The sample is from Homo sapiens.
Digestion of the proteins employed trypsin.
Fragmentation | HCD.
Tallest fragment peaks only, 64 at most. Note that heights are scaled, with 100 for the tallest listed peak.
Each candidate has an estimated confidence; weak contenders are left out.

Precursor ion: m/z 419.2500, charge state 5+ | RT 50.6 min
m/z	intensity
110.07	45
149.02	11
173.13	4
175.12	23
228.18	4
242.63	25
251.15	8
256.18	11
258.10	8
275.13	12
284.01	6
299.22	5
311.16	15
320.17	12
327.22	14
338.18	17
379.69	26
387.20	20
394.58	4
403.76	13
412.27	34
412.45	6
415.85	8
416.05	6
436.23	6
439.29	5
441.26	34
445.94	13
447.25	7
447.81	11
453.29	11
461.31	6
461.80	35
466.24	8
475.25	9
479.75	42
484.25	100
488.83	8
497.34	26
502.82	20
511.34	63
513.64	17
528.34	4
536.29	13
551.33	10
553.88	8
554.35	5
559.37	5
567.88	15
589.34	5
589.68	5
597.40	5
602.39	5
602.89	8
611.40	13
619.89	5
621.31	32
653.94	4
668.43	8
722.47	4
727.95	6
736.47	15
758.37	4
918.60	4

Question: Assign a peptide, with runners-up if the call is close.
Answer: RVANLLRVVLSLHHPPDR
Probability: 0.90

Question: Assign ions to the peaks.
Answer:
- 484.25: y4
- 511.34: b9^2+
- 110.07: imm H
- 479.75: y8^2+
- 461.80: b8^2+
- 412.27: b7^2+
- 441.26: b4
- 621.31: y5
- 379.69: y6^2+
- 242.63: y4^2+
- 175.12: y1
- 502.82: b9-17^2+
- 387.20: y3
- 513.64: y13^3+
- 338.18: int(SLH)
- 311.16: y5^2+
- 736.47: b13^2+
- 567.88: b10^2+
- 327.22: b3
- 403.76: b7-17^2+
- 536.29: y9^2+
- 611.40: b11^2+
- 275.13: int(HH)
- 320.17: y8^3+
- 453.29: b8-17^2+
- 256.18: b2
- 551.33: y14^3+
- 475.25: int(SLHH)
- 415.85: p-17^5+
- 602.89: b11-17^2+
- 466.24: y4-18
- 251.15: int(LH)
- 416.05: p-17^5+ isotope
- 727.95: b13-17^2+
- 436.23: y7^2+
- 602.39: b11-18^2+
- 559.37: b10-17^2+
- 299.22: a3
- 554.35: b5
- 228.18: a2
- 758.37: y6

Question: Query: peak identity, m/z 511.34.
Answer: The peak at m/z 511.34 is the ion b9^2+, which here means the first 9 residues (RVANLLRVV), charge 2+.

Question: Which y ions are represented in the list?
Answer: y1, y3, y4, y5, y6, y7, y8, y9, y13 and y14.

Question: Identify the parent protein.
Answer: Nuclear pore complex protein Nup98-Nup96 (NUP98, P52948), residues 1750 to 1767.